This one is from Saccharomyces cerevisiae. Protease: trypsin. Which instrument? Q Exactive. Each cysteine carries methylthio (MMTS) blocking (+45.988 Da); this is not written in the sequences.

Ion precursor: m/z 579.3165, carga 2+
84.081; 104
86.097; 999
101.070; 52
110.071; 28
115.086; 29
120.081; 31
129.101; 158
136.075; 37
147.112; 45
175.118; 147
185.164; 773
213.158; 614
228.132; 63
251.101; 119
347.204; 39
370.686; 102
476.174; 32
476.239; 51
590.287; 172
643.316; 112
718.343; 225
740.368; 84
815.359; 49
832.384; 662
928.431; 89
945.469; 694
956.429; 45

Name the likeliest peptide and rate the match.
* IVINQNETAR (0.99)

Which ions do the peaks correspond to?
imm. L/I 86.097, imm. Q 101.070, y1+ 175.118, a2+ 185.164, b2+ 213.158, internal IN 228.132, y3+ 347.204, y4+ 476.239, y5+ 590.287, y6+ 718.343, y7-NH3+ 815.359, y7+ 832.384, y8+ 945.469

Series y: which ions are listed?
y1, y3, y4, y5, y6, y7 and y8.